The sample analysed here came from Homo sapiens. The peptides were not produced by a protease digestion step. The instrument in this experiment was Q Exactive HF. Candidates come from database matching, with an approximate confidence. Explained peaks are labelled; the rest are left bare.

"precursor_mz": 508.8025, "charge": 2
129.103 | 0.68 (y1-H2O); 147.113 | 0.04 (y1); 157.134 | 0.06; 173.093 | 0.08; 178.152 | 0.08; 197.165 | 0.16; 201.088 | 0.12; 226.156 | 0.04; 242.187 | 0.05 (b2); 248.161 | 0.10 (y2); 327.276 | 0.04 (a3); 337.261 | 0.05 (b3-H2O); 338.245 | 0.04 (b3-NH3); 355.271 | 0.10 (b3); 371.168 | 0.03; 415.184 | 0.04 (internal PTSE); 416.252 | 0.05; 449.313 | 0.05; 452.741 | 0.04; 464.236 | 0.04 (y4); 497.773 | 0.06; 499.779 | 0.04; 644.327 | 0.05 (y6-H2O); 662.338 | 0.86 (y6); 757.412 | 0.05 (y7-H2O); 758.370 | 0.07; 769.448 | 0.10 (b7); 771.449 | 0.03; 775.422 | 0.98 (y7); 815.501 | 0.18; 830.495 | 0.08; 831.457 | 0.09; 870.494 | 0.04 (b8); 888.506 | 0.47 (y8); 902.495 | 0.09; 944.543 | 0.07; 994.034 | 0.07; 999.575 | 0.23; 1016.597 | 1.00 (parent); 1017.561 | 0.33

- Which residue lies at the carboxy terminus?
  That is lysine (K).

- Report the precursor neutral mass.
  From (m/z − 1.00728) × 2 we get 1015.590 Da.

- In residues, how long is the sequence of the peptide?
  9 residues in total.

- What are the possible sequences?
  KILPTSETK
Estimated confidence: almost certain

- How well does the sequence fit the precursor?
  From the calculated m/z, 508.8030, an error of -0.9 ppm follows.